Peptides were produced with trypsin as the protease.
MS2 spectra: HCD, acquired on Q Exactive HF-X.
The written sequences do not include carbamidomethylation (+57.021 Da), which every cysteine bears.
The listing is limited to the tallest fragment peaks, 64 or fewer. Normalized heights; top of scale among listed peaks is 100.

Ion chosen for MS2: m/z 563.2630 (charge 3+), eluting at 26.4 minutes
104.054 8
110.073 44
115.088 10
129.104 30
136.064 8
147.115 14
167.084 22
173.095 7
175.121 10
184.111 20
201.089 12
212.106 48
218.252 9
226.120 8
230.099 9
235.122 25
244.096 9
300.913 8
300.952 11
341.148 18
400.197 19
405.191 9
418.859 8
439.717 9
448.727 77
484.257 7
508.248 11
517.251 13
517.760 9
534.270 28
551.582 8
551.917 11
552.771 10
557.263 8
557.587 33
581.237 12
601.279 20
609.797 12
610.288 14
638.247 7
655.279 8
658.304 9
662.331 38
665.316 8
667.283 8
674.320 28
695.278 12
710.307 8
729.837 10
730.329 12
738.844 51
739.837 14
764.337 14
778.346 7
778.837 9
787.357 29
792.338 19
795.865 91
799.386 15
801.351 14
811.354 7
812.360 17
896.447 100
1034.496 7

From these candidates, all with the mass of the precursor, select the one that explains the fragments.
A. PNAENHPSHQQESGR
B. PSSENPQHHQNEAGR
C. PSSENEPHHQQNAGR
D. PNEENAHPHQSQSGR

D = PNEENAHPHQSQSGR. How many b and y ions does each candidate match? 4 for A, 3 for B, 2 for C and 17 for D.

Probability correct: 99%
Fragment ions: {"immonium H": 110.07, "y1": 175.12, "a2": 184.11, "b2": 212.11, "internal HP": 235.12, "internal NE": 244.10, "b3": 341.15, "y7 2+": 400.20, "y8-H2O 2+": 439.72, "y8 2+": 448.73, "y9-H2O 2+": 508.25, "y9 2+": 517.25, "y5": 534.27, "y10 2+": 552.77, "parent-H2O 3+": 557.26, "parent-NH3 3+": 557.59, "y11-NH3 2+": 601.28, "y11 2+": 609.80, "b6-NH3": 638.25, "b6": 655.28, "y6": 662.33, "y12-H2O 2+": 665.32, "y12 2+": 674.32, "y13-H2O 2+": 729.84, "y13-NH3 2+": 730.33, "y13 2+": 738.84, "a7": 764.34, "y14-NH3 2+": 787.36, "b7": 792.34, "y14 2+": 795.87, "y7": 799.39, "y8": 896.45}